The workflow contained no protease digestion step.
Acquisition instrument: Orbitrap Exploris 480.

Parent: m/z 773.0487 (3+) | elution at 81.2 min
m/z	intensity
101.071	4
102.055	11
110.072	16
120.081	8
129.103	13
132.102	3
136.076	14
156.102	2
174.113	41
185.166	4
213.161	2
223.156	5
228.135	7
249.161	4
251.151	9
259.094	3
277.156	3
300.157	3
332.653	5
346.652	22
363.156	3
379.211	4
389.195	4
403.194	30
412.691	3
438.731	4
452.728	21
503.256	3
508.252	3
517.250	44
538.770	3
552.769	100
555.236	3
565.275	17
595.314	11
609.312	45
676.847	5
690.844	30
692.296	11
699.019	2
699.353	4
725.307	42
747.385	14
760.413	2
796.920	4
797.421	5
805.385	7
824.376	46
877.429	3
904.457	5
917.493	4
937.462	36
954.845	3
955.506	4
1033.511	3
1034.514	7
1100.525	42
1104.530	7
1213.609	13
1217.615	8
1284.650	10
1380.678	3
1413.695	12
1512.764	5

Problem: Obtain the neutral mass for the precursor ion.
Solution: It comes to 2316.124 Da, via (m/z − 1.00728) × 3.

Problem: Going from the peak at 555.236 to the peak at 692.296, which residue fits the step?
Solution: The interval measures 137.060 and matches histidine (H), residue mass 137.059.

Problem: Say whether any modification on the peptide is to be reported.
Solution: Yes, list carbamidomethylation on C3 and carbamidomethylation on C15.

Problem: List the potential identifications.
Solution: HLC(cam)GSHLVEALYLVC(cam)GERGF (99%)

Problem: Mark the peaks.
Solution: {"102.055": "imm. E", "110.072": "imm. H", "120.081": "imm. F", "136.076": "imm. Y", "185.166": "internal LV-CO", "213.161": "internal LV", "223.156": "a_2", "249.161": "internal LY-CO", "251.151": "b_2", "277.156": "internal LY", "300.157": "internal VEA", "346.652": "b_6^2", "363.156": "y_6^2", "379.211": "y_3", "403.194": "b_7^2", "412.691": "y_7^2", "452.728": "b_8^2", "508.252": "y_4", "517.250": "b_9^2", "552.769": "b_10^2", "555.236": "b_5", "565.275": "y_5", "609.312": "b_11^2", "690.844": "b_12^2", "692.296": "b_6", "725.307": "y_6", "747.385": "b_13^2", "796.920": "b_14^2", "797.421": "b_14^2 13C", "805.385": "b_7", "824.376": "y_7", "904.457": "b_8", "937.462": "y_8", "1100.525": "y_9", "1104.530": "b_10", "1213.609": "y_10", "1217.615": "b_11", "1284.650": "y_11", "1380.678": "b_12", "1413.695": "y_12", "1512.764": "y_13"}

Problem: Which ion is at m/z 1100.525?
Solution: The peak at m/z 1100.525 is y_9: the last 9 residues (YLVCGERGF), charge 1+.

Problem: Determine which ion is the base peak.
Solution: m/z 552.769 is assigned as b_10^2, that is, the first 10 residues (HLCGSHLVEA), charge 2+.

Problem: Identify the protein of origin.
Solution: Insulin, isoform 2 (INS-IGF2, F8WCM5), residues 29 to 48; the same sequence is also encoded elsewhere (other genes: 1).

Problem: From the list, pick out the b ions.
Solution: b2, b5, b6, b7, b8, b9, b10, b11, b12, b13 and b14.